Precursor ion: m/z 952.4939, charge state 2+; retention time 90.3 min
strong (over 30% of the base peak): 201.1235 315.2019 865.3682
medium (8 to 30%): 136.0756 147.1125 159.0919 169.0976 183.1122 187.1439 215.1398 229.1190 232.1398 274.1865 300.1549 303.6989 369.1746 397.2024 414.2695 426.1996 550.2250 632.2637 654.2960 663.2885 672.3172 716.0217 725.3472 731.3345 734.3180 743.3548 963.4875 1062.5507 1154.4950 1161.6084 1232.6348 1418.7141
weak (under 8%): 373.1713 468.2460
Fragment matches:
136.0756: imm Y
147.1125: y1
169.0976: internal PA
201.1235: a2
229.1190: b2
300.1549: b3
315.2019: y3
369.1746: b4-H2O
373.1713: internal ASVD
414.2695: y4
468.2460: b5-H2O
672.3172: b7
725.3472: b8-H2O
743.3548: b8
963.4875: y9
1062.5507: y10
1418.7141: y14
Possible peptides:
#1 N(deam)LASVDAAVVNNSYAVPAK	99%
Modified residues: deamidation on N1
Chemical formula: C83H134N22O29
Theoretical neutral mass: 1902.9687 Da
Error: +2.4 ppm
Share of listed intensity explained: 55%
Cleavages seen: 10 of 18
Residues whose order the peaks leave open: N1-L2, S4-V5, D6-A7, N11-A15, P17-A18

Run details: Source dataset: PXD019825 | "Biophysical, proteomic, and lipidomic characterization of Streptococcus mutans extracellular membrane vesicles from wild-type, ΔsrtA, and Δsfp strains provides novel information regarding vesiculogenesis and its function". The sample was sourced from Streptococcus mutans serotype C. Sample details: material: cytoplasmic membrane; medium: Terleckyj defined medium; genotype: srtA deletion. Digestion: trypsin. Note that the instrument was Q Exactive HF.